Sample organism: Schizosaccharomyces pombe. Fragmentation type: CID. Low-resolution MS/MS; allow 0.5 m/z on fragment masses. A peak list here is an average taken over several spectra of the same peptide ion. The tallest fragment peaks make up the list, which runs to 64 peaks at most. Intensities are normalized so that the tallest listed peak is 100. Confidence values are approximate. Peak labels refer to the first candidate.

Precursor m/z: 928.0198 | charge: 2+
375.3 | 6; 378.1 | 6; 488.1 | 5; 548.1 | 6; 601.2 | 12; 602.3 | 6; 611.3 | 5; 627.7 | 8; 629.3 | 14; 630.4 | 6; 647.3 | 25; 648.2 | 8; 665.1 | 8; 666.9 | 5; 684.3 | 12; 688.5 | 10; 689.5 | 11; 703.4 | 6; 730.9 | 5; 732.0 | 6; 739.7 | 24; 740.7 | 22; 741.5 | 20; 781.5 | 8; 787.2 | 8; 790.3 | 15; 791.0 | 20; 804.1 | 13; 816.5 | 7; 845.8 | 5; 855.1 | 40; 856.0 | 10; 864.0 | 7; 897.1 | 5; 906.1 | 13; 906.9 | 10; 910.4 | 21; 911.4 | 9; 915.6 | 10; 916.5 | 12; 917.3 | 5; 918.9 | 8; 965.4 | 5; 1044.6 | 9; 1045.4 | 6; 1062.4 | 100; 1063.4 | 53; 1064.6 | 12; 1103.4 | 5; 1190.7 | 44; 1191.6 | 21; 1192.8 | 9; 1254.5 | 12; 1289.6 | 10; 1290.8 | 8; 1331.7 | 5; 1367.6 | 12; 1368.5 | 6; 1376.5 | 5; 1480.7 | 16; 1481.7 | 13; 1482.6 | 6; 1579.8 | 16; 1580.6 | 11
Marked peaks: 375.3 [y3]; 378.1 [b3]; 488.1 [y4]; 548.1 [b5-H2O]; 601.2 [y5]; 602.3 [y5 iso1]; 627.7 [b11(2+)]; 647.3 [b6-H2O]; 648.2 [b6-H2O iso1]; 665.1 [b6]; 684.3 [b12(2+)]; 790.3 [b14(2+)]; 804.1 [y14(2+)]; 855.1 [b15(2+)]; 918.9 [p-H2O(2+)]; 965.4 [y8]; 1044.6 [y9-H2O]; 1062.4 [y9]; 1063.4 [y9 iso1]; 1190.7 [y10]; 1191.6 [y10 iso1]; 1254.5 [b11]; 1289.6 [y11]; 1367.6 [b12]; 1368.5 [b12 iso1]; 1480.7 [b13]; 1481.7 [b13 iso1]; 1579.8 [b14]
Suggested sequence: TFETSVKPHQVLLVEK
Posterior probability: 0.99
Runners-up: none
Modifications: none
Monoisotopic mass: 1854.0251 Da
Matched intensity: 59%
Backbone bonds with an ion: 11 of 15
Order taken from the database: T1-F2, T4-S5, H9-V11